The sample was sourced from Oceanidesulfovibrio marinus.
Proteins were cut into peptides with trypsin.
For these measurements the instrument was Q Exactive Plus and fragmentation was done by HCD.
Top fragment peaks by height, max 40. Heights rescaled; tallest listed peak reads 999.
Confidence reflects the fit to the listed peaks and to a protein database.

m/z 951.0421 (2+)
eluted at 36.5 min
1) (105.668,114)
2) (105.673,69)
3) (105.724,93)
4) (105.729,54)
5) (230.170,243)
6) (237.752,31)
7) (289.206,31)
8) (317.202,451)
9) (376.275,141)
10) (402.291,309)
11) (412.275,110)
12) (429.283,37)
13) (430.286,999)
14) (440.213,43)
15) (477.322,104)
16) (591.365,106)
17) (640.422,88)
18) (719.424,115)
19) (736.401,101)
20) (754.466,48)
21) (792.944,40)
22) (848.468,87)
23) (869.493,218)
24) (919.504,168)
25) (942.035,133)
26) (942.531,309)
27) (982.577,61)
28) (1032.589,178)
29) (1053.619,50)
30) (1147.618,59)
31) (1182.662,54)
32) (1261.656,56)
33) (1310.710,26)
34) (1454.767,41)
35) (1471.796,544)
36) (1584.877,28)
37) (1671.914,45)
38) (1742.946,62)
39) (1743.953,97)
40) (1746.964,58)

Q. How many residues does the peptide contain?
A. 13 residues.

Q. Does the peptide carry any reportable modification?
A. Yes (a TMT 6/10/11-plex tag on the N-terminus and a TMT 6/10/11-plex tag on K13).

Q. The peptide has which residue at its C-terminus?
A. Lysine (K).

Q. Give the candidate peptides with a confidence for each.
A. (+229.16)-SIPLNDIAEQNTK(+229.16) - 0.99

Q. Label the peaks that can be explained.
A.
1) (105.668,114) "unknown"
2) (105.673,69) "unknown"
3) (105.724,93) "unknown"
4) (105.729,54) "unknown"
5) (230.170,243) "whole tag"
6) (237.752,31) "unknown"
7) (289.206,31) "a1"
8) (317.202,451) "b1"
9) (376.275,141) "y1"
10) (402.291,309) "a2"
11) (412.275,110) "b2-H2O"
12) (429.283,37) "unknown"
13) (430.286,999) "b2"
14) (440.213,43) "internal PLND"
15) (477.322,104) "y2"
16) (591.365,106) "y3"
17) (640.422,88) "b4"
18) (719.424,115) "y4"
19) (736.401,101) "y11^2"
20) (754.466,48) "b5"
21) (792.944,40) "y12^2"
22) (848.468,87) "y5"
23) (869.493,218) "b6"
24) (919.504,168) "y6"
25) (942.035,133) "prec-H2O^2"
26) (942.531,309) "prec-NH3^2"
27) (982.577,61) "b7"
28) (1032.589,178) "y7"
29) (1053.619,50) "b8"
30) (1147.618,59) "y8"
31) (1182.662,54) "b9"
32) (1261.656,56) "y9"
33) (1310.710,26) "b10"
34) (1454.767,41) "y11-NH3"
35) (1471.796,544) "y11"
36) (1584.877,28) "y12"
37) (1671.914,45) "unknown"
38) (1742.946,62) "unknown"
39) (1743.953,97) "unknown"
40) (1746.964,58) "unknown"

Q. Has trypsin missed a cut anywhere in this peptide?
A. No site was missed.